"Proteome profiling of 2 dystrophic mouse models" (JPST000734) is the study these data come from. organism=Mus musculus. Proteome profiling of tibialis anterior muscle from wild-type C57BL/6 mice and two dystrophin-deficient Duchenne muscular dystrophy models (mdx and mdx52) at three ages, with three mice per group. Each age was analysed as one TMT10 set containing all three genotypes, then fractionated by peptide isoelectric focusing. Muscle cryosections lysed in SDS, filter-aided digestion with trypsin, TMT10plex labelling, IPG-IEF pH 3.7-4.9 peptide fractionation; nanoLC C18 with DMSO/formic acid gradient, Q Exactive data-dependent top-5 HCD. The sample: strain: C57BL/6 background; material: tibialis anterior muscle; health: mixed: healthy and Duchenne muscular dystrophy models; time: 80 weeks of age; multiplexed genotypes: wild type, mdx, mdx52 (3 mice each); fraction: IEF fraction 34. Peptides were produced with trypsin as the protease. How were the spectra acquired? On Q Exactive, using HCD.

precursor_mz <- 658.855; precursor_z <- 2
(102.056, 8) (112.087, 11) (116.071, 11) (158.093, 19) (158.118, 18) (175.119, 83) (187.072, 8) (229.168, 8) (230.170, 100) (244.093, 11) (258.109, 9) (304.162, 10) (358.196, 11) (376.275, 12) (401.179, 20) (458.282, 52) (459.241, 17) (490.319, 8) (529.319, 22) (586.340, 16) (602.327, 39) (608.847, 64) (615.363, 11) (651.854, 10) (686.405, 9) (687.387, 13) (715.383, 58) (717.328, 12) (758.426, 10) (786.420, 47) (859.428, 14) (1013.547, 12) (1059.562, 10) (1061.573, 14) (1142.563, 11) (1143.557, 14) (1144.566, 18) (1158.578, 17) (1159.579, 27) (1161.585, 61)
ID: (+229.16)-K(+100.02)AGEALNER, probable, 90%
Calculated monoisotopic mass: 1315.6935 Da
Backbone bonds with an ion: 7 of 8
Neutral mass: 1315.695 Da
Stretches of unproven order: L6-N7
Labelled peaks: 102.056 is imm. E, 112.087 is imm. R-NH3, 158.093 is y1-NH3, 175.119 is y1, 187.072 is internal GE, 230.170 is cleaved tag, 244.093 is internal NE, 258.109 is internal AGE, 304.162 is y2, 358.196 is b4²⁺, 401.179 is y3-NH3, 458.282 is b1, 529.319 is b2, 586.340 is b3, 602.327 is y5, 687.387 is a4, 715.383 is b4, 758.426 is a5, 786.420 is b5, 859.428 is y8, 1013.547 is b7